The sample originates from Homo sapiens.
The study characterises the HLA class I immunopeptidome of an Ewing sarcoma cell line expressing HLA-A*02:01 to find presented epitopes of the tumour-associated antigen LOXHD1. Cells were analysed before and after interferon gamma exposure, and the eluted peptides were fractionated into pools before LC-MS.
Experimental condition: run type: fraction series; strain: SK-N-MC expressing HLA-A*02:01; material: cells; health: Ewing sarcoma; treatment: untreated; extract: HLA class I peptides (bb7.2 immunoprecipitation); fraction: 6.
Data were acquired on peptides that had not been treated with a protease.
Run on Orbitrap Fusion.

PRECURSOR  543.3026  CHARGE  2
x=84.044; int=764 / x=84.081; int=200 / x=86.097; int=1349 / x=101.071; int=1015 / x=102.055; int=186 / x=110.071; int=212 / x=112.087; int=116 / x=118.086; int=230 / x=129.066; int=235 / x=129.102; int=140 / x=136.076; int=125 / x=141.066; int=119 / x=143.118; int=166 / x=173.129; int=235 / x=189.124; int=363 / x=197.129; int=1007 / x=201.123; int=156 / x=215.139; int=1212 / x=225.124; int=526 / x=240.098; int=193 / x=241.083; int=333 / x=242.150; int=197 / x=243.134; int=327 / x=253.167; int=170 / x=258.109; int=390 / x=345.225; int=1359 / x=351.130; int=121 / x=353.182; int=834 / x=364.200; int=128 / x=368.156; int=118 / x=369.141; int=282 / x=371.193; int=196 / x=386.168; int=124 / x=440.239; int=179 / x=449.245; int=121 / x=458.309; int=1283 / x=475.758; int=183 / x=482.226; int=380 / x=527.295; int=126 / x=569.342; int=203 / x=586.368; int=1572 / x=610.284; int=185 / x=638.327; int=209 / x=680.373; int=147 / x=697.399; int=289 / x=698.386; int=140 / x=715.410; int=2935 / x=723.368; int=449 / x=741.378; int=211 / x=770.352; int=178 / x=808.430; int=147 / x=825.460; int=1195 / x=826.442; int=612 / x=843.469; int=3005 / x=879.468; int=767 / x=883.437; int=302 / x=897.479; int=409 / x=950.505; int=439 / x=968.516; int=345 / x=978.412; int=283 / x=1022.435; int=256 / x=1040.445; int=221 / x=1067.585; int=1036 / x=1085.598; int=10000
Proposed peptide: ELQEQLRAV (secure, 99%)
Elemental formula: C46H80N14O16 | Precursor mass error: +2.7 ppm | Share of listed intensity explained: 84% | Backbone bonds with an ion: 7 of 8 | Protein match: Bromodomain-containing protein 2 (BRD2, P25440) | Taxon: Homo sapiens | Measured neutral mass: 1084.591 Da | Order not fixed by the main ion series: E1-L2
Peak identities: imm E-H2O (84.044) | imm L/I (86.097) | imm Q (101.071) | a1 (102.055) | imm R-NH3 (112.087) | y1 (118.086) | y2 (189.124) | a2 (215.139) | b2-H2O (225.124) | int(QE-H2O) (240.098) | int(LQ) (242.150) | b2 (243.134) | int(QE) (258.109) | y3 (345.225) | b3-H2O (353.182) | int(QEQ-H2O) (368.156) | b3 (371.193) | int(QEQ) (386.168) | b7-H2O^2 (440.239) | b7^2 (449.245) | y4 (458.309) | b8-H2O^2 (475.758) | b4-H2O (482.226) | int(EQLR) (527.295) | y5-NH3 (569.342) | y5 (586.368) | b5-H2O (610.284) | y6-H2O (697.399) | y6-NH3 (698.386) | y6 (715.410) | b6-H2O (723.368) | b6 (741.378) | y7-H2O (825.460) | y7-NH3 (826.442) | y7 (843.469) | b7-H2O (879.468) | b7 (897.479) | b8-H2O (950.505) | b8 (968.516) | precursor (1085.598)